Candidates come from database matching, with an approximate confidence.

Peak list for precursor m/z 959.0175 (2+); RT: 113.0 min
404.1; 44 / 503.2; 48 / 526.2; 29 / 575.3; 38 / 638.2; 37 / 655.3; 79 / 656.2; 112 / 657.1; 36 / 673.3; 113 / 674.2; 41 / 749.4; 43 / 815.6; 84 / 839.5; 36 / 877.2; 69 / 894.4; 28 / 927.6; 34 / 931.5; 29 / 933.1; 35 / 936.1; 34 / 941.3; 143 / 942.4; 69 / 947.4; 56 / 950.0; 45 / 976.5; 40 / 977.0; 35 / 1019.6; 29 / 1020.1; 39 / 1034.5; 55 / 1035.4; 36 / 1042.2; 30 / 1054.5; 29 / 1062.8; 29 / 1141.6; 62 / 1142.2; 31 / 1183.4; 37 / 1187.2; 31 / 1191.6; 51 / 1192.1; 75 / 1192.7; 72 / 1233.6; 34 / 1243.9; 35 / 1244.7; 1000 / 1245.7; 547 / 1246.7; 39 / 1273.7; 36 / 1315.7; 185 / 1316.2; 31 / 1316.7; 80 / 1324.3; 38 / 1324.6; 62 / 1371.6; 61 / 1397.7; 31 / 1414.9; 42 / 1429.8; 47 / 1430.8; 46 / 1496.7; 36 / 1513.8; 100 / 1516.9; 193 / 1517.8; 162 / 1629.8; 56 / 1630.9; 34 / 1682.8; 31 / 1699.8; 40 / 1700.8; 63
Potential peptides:
#1 TWISNAPIADVFVVWAK | 0.99
Mods: none | Share of listed intensity explained: 65% | Backbone bonds with an ion: 10 of 16 | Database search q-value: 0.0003 | Stretches of unproven order: T1-W2, P7-I8, A9-V11, F12-V13, A16-K17
Peak labels: 404.1 y3+, 503.2 y4+, 749.4 y6+, 1034.5 y9+, 1244.7 y11+, 1315.7 y12+, 1429.8 y13+, 1516.9 y14+, 1629.8 y15+, 815.6 y15++, 673.3 b6+, 1513.8 b14+, 1699.8 b15+, 655.3 b6-H2O+, 656.2 b6-NH3+, 1397.7 b13-NH3+, 1496.7 b14-NH3+, 1682.8 b15-NH3+, 950.0 p-H2O++, 657.1 b6-NH3+ iso1, 674.2 b6+ iso1, 1035.4 y9+ iso1, 1245.7 y11+ iso1, 1430.8 y13+ iso1, 1517.8 y14+ iso1, 1630.9 y15+ iso1

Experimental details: The origin of the sample is Rhizobium cf. leguminosarum. Conditions of this sample: material: whole cell lysate; treatment: sulfoquinovose. The protein sample was treated with trypsin for digestion. The instrument in this experiment was LTQ Orbitrap Elite; ions were fragmented by CID. Fragment masses are of low resolution, good to about 0.5 m/z.